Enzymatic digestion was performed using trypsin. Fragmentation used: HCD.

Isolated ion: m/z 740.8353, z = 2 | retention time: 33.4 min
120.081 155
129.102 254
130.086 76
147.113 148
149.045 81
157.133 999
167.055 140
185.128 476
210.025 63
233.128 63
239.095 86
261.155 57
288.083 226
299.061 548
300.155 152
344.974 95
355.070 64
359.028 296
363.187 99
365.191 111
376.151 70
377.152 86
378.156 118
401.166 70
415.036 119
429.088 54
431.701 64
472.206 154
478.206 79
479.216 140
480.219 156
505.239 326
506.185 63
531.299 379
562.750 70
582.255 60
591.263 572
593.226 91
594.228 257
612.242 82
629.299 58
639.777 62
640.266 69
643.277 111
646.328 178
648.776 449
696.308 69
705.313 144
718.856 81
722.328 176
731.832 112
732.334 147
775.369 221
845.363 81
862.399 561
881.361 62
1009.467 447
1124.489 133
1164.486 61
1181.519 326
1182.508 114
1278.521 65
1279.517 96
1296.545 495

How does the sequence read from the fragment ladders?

Given a precursor m/z of 740.8353 and a charge of 2+, the neutral mass equals 1479.656 Da.

y ladder from the C-terminus, baseline water + proton = 19.018:
y1 147.113: +128.095 = K
y2 261.155: +114.042 = N
y4 531.299: +270.144 = a gap that fits N + R (order open)
y5 646.328: +115.029 = D
y6 775.369: +129.041 = E
y7 862.399: +87.030 = S
y8 1009.467: +147.068 = F
y9 1124.489: +115.022 = D
y10 1181.519: +57.030 = G
y11 1296.545: +115.026 = D
From: last y ion; to: whole peptide (MH+); difference: 184.12 = a gap that fits A + L/I (order open)

b series, reading in from the N-terminus, initial value a proton (1.007):
b2 185.128: +184.121 = a gap that fits A + L/I (order open)
b3 300.155: +115.027 = D
b5 472.206: +172.051 = a gap that fits D + G (order open)

That gives {184.121}DGDFSED{270.144}NK; these steps do not settle the rest.

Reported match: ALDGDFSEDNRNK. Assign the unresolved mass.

184.121: AL, 184.121 by calculation
270.144: NR, 270.144 by calculation
Peptide mass: 1479.659 Da (calculated).

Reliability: high
Explained peaks: 157.13 [a2], 591.26 [y10++], 862.40 [y7], 1296.55 [y11], 185.13 [b2], 648.78 [y11++], 1009.47 [y8], 531.30 [y4], 1181.52 [y10], 505.24 [y8++], 129.10 [y1-H2O], 288.08 [int. DGD], 775.37 [y6], 646.33 [y5], 120.08 [imm. F], 472.21 [b5], 300.16 [b3], 147.11 [y1], 732.33 [p-H2O++ iso1], 705.31 [y12++], 1124.49 [y9], 731.83 [p-H2O++], 1279.52 [y11-NH3], 130.09 [y1-NH3], 562.75 [y9++], 401.17 [int. LDGD], 696.31 [y12-H2O++], 640.27 [y11-NH3++], 1278.52 [y11-H2O], 431.70 [y7++], 639.78 [y11-H2O++], 1164.49 [y10-NH3], 582.26 [y10-H2O++], 629.30 [y5-NH3], 261.16 [y2]